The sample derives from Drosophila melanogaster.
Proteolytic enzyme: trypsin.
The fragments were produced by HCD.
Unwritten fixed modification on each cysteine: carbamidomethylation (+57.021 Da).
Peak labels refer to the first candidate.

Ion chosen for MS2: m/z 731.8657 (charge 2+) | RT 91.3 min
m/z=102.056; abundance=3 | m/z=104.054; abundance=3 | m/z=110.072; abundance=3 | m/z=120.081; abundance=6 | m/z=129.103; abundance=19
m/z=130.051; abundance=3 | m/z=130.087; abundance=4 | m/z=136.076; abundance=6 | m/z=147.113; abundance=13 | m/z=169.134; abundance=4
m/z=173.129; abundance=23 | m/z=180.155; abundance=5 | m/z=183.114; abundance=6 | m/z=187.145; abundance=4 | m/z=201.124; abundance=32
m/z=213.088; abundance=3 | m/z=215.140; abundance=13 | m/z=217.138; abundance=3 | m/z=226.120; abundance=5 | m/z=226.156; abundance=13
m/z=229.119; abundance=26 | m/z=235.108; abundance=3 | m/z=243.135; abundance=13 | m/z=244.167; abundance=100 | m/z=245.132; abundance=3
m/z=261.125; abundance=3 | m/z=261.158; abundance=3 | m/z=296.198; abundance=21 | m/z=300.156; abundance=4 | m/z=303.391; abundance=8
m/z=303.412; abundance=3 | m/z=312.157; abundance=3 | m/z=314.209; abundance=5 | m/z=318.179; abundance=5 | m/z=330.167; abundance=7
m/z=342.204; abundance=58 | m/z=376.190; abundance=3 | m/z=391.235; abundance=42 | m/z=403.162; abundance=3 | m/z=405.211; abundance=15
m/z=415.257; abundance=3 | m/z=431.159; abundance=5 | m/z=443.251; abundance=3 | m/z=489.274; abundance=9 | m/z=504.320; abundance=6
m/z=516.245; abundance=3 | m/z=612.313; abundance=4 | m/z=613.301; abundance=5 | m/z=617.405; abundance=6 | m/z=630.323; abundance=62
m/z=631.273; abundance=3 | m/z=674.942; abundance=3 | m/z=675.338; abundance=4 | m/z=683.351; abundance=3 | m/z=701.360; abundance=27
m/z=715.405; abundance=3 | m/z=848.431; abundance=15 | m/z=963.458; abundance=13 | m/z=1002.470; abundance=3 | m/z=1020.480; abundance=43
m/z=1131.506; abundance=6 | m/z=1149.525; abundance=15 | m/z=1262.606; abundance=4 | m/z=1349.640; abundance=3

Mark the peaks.
| m/z | ion |
|---|---|
| 102.056 | immonium E |
| 120.081 | immonium F |
| 129.103 | y1-H2O |
| 130.087 | y1-NH3 |
| 147.113 | y1 |
| 173.129 | a2 |
| 183.114 | b2-H2O |
| 201.124 | b2 |
| 215.140 | int. LE-CO |
| 226.120 | int. PQ |
| 243.135 | int. LE |
| 261.158 | y2 |
| 296.198 | b3-H2O |
| 300.156 | int. LEG |
| 312.157 | int. SLE-H2O |
| 314.209 | b3 |
| 318.179 | y3 |
| 330.167 | int. SLE |
| 405.211 | y4 |
| 415.257 | a4 |
| 443.251 | b4 |
| 516.245 | y5-NH3 |
| 612.313 | y6-H2O |
| 613.301 | y6-NH3 |
| 630.323 | y6 |
| 683.351 | y7-H2O |
| 701.360 | y7 |
| 848.431 | y8 |
| 963.458 | y9 |
| 1002.470 | y10-H2O |
| 1020.480 | y10 |
| 1131.506 | y11-H2O |
| 1149.525 | y11 |
| 1262.606 | y12 |
| 1349.640 | y13 |

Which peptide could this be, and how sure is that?
LSLEGN[Deamidated]FAPQSGNK
Match probability: 99%
Close rivals: none found

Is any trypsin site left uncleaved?
No.

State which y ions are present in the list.
y1, y2, y3, y4, y6, y7, y8, y9, y10, y11, y12 and y13.